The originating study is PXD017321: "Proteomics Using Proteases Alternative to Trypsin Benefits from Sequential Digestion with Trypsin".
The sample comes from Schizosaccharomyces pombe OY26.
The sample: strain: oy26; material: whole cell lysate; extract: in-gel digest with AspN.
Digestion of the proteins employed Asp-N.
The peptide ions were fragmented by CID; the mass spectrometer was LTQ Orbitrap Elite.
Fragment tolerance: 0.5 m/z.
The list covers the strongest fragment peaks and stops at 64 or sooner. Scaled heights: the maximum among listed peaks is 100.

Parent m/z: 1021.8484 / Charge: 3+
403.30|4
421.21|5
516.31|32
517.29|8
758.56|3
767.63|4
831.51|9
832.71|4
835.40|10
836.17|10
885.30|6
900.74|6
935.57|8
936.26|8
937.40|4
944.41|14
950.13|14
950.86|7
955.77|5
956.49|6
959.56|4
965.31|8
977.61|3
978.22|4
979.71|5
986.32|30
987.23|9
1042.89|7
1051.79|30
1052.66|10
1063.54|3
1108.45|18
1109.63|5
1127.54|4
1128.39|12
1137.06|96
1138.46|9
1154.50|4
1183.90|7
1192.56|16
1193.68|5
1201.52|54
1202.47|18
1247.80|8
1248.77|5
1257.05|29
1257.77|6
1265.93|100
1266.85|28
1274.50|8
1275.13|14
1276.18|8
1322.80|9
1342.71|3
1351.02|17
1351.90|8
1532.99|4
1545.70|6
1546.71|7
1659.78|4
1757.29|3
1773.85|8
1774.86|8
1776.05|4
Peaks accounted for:
- 516.31: y5
- 831.51: y8
- 959.56: y9
- 1532.99: y15
- 835.40: y16 2+
- 885.30: y17 2+
- 935.57: y18 2+
- 986.32: y19 2+
- 1051.79: y20 2+
- 1137.06: y22 2+
- 1201.52: y23 2+
- 1265.93: y24 2+
- 1351.02: y26 2+
- 950.13: y27 3+
- 421.21: b4
- 1274.50: b24 2+
- 403.30: b4-H2O
- 944.41: b9-H2O
- 1192.56: y23-NH3 2+ or y23-H2O 2+
- 1257.05: y24-H2O 2+ or y24-NH3 2+
- 517.29: y5 iso1
Best candidate: DTFGIEEGLMTTVHATTATQKTVDGPSKK
Chance of being right: 0.99
Elemental formula: C131H215N35O47S | Cleavages seen: 15 of 28 | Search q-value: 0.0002 | Measured neutral mass: 3062.523 Da | Order taken from the database: D1-T2, G8-L9, A15-Q20, T22-D24, G25-K29